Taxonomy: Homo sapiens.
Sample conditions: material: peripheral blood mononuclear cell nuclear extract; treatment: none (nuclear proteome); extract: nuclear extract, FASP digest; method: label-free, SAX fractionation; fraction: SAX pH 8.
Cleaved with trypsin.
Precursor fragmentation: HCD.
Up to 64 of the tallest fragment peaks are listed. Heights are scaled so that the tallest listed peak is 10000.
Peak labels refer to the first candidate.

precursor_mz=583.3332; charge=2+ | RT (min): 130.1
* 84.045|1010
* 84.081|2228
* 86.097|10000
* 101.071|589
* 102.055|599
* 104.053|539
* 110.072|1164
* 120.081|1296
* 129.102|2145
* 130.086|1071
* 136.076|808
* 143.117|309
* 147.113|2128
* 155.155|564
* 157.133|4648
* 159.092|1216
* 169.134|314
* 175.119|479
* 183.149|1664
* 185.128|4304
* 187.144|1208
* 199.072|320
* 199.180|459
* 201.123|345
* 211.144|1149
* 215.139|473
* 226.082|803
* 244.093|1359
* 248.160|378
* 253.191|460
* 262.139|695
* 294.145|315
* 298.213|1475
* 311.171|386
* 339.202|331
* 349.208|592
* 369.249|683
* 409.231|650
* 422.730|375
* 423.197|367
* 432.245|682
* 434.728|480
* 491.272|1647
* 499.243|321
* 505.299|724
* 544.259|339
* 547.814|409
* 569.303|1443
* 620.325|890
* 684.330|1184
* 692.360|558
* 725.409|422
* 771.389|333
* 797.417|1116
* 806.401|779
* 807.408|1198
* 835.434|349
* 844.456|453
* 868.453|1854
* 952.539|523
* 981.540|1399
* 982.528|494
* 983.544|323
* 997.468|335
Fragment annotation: 147.113 is y1 +K, 262.139 is y2 +D, 432.245 is y4 +GL, 569.303 is y5 +H, 684.330 is y6 +N(deam), 797.417 is y7 +L, 868.453 is y8 +A, 434.728 is y8++, 981.540 is y9 +L, 491.272 is y9++, 547.814 is y10++ +L, 185.128 is b2 +AL, 298.213 is b3 +L, 369.249 is b4 +A, 129.102 is y1-H2O, 130.086 is y1-NH3, 157.133 is a2, 423.197 is internal LN(deam)HG, 84.081 is immonium K-NH3, 86.097 is immonium L/I, 110.072 is immonium H
Proposed peptide: ALLALN(deam)HGLDK, probability 99%
Theoretical neutral mass: 1164.6503 Da
Precursor mass error: +1.3 ppm
Explained intensity: 60%
Probable co-eluting peptide: ENIWDGVTTK (2+, m/z 581.79): 244.093 is b2, 248.160 is y2, 349.208 is y3, 505.299 is y5, 620.325 is y6, 806.401 is y7